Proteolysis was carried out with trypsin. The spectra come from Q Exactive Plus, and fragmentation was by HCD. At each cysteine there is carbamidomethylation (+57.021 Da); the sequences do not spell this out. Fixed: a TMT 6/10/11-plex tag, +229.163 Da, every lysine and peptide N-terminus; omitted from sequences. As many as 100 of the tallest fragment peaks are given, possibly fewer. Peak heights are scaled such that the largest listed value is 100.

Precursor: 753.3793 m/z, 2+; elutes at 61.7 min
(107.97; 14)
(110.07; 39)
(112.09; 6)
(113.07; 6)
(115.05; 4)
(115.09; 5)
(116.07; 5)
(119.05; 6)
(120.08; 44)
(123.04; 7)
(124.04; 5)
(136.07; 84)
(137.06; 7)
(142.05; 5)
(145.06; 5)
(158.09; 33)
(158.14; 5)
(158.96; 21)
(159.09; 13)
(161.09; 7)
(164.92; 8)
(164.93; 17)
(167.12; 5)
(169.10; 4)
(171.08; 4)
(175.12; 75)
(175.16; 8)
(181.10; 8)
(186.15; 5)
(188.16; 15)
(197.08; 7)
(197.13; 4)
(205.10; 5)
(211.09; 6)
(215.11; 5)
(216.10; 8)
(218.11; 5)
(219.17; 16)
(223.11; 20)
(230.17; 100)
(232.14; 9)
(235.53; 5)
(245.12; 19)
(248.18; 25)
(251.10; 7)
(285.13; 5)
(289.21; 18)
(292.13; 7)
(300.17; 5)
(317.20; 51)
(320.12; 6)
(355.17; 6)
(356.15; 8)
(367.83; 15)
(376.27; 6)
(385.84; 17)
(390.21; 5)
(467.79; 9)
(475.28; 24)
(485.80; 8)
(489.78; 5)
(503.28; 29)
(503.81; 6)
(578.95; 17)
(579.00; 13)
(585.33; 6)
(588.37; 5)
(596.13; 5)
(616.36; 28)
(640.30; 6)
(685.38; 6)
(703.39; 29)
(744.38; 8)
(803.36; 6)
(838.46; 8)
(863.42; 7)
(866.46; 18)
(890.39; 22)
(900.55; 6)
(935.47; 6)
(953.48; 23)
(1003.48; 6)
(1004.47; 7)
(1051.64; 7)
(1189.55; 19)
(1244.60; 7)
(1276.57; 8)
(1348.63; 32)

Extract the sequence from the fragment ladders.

The precursor's neutral mass is 1504.744 Da, given m/z 753.3793 and charge 2+.

y series, C-terminal end first, starting from the mass of water plus a proton (19.018):
y1 175.12: +156.10 = R
y3 390.21: +215.09 = a gap that could be N + T, or Q + S
y5 640.30: +250.09 = a gap that could be S + Y
y6 803.36: +163.06 = Y
y7 890.39: +87.03 = S
y8 1003.48: +113.09 = L/I
y9 1189.55: +186.07 = W
From the last y ion to the whole peptide (MH+): 316.20 = S with the terminal +229.16

b ladder from the N-terminus, baseline proton = 1.007:
b1 317.20: +316.19 = S with the terminal +229.16
b2 503.28: +186.08 = W
b3 616.36: +113.08 = L/I
b4 703.39: +87.03 = S
b5 866.46: +163.07 = Y
b6 953.48: +87.02 = S
b8 1244.60: +291.12 = a gap that could be Q + Y
Beyond the last b ion, up to the whole peptide (MH+, less water): 243.14 = a gap that could be R + S

b 953.48 plus y 390.21 differs from the neutral mass plus two protons by 163.07 = Y
b 1244.60 plus y 390.21 differs from the neutral mass plus two protons by 128.05 = Q
b 1244.60 plus y 175.12 differs from the neutral mass plus two protons by 87.04 = S

The assignment is SWLSYSYQSR, and calculation gives its mass as 1504.751 Da. Note that the steps do not separate L from I.

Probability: 99%
Fragment ions:
- intact tag, 230.17
- imm. Y, 136.07
- y1, 175.12
- b1, 317.20
- y1-NH3, 158.09
- b4, 703.39
- b2, 503.28
- b3, 616.36
- a2, 475.28
- b6, 953.48
- y7, 890.39
- internal SY-CO, 223.11
- y9, 1189.55
- y2-NH3, 245.12
- a1, 289.21
- b5, 866.46
- imm. W, 159.09
- a5, 838.46
- internal QS, 216.10
- precursor-H2O^2+, 744.38
- b8, 1244.60
- internal SY, 251.10
- internal YQ, 292.13
- y5, 640.30
- y6, 803.36
- b6-H2O, 935.47
- b4-H2O, 685.38
- imm. R-NH3, 112.09
- y8, 1003.48
- internal WL, 300.17
- a3, 588.37
- y3, 390.21